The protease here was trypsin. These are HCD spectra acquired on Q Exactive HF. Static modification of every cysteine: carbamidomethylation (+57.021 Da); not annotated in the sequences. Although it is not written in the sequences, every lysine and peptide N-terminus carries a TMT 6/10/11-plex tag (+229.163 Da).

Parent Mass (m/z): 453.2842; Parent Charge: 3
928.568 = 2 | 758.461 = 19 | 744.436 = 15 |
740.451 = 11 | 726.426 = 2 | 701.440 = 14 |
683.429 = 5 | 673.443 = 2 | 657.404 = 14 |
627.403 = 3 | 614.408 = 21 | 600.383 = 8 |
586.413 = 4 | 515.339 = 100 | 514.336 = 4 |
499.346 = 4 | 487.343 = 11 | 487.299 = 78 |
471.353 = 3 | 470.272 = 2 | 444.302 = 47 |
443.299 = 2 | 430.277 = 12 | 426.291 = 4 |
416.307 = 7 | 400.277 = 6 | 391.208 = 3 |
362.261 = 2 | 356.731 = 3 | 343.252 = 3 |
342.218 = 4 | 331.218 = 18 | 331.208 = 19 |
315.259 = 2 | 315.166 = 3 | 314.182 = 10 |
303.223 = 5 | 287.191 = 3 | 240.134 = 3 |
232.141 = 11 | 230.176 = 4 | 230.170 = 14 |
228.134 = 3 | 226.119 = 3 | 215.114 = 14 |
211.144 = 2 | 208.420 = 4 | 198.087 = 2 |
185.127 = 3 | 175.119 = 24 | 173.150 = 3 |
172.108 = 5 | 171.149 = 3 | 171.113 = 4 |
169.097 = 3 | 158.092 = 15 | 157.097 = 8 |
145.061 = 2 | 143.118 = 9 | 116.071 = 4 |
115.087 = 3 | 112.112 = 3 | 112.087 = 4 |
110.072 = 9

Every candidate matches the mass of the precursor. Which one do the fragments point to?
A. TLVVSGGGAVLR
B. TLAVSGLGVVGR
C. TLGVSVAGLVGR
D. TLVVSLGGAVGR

Result: B, TLAVSGLGVVGR. Match counts for b and y ions: 4 for A, 15 for B, 7 for C and 5 for D.

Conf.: 99%
Interpreted peaks: {"112.087": "imm R-NH3", "143.118": "internal AV-CO", "145.061": "internal SG", "157.097": "internal GV", "158.092": "y1-NH3", "171.113": "internal AV", "175.119": "y1", "185.127": "internal LA", "215.114": "y2-NH3", "228.134": "internal GLG", "230.170": "whole tag", "232.141": "y2", "303.223": "a1", "314.182": "y3-NH3", "315.166": "internal AVSG", "331.208": "y3", "331.218": "b1", "416.307": "a2", "426.291": "b2-H2O", "430.277": "y4", "444.302": "b2", "470.272": "y5-NH3", "487.299": "y5", "487.343": "a3", "515.339": "b3", "586.413": "a4", "600.383": "y6", "614.408": "b4", "657.404": "y7", "673.443": "a5", "683.429": "b5-H2O", "701.440": "b5", "726.426": "y8-H2O", "740.451": "b6-H2O", "744.436": "y8", "758.461": "b6", "928.568": "b8"}